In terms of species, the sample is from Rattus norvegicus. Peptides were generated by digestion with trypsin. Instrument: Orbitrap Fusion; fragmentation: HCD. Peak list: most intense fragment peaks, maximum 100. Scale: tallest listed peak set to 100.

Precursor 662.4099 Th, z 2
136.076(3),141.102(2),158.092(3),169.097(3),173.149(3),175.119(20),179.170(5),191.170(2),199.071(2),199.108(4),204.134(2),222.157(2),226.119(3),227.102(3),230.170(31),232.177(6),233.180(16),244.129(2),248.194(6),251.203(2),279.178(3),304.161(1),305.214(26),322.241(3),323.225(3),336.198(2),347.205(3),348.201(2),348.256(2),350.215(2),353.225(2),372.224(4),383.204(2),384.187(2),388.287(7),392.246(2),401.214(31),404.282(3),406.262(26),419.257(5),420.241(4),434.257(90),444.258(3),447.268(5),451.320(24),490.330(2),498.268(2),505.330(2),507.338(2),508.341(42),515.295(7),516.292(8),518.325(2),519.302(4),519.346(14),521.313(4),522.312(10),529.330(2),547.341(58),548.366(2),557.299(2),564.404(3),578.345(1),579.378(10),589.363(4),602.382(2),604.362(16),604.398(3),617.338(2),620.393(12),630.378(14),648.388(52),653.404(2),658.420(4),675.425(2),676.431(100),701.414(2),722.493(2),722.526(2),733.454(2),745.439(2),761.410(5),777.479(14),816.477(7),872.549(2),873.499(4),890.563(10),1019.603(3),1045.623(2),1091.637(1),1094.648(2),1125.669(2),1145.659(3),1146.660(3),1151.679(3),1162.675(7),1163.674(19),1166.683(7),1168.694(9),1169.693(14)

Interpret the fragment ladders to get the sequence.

Neutral mass 1322.805 Da (precursor m/z 662.4099, 2+).

Start at 19.018 (water plus a proton) and follow the y series from the C-terminus:
y1 451.320: +432.302 = K(+304.21)
y2 508.341: +57.021 = G
y3 579.378: +71.037 = A
y4 676.431: +97.053 = P
y5 777.479: +101.048 = T
y6 890.563: +113.084 = L/I
From the final y ion to the whole peptide (MH+): 433.25 = E with the terminal +304.21

For the b series, read from the N-terminus and start from a proton (1.007):
b1 434.257: +433.250 = E with the terminal +304.21
b2 547.341: +113.084 = L/I
b3 648.388: +101.047 = T
b4 745.439: +97.051 = P
b5 816.477: +71.038 = A
b6 873.499: +57.022 = G
Delta (MH+ - H2O - last b): 432.30 = K(+304.21)

Matched peptide: [+304.2071]-ELTPAGK[+304.2071]. Calculated mass: 1322.805 Da. The ladders do not distinguish L from I.

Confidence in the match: 98%
Peak identities: [(141.102, "int. PA-28"), (169.097, "int. PA"), (199.108, "int. TP"), (226.119, "int. PAG"), (305.214, "intact tag"), (406.262, "a1"), (434.257, "b1"), (451.320, "y1"), (490.330, "y2-18"), (508.341, "y2"), (519.346, "a2"), (529.330, "b2-18"), (547.341, "b2"), (579.378, "y3"), (620.393, "a3"), (630.378, "b3-18"), (648.388, "b3"), (653.404, "precursor-18^2"), (658.420, "y4-18"), (676.431, "y4"), (745.439, "b4"), (777.479, "y5"), (816.477, "b5"), (872.549, "y6-18"), (873.499, "b6"), (890.563, "y6")]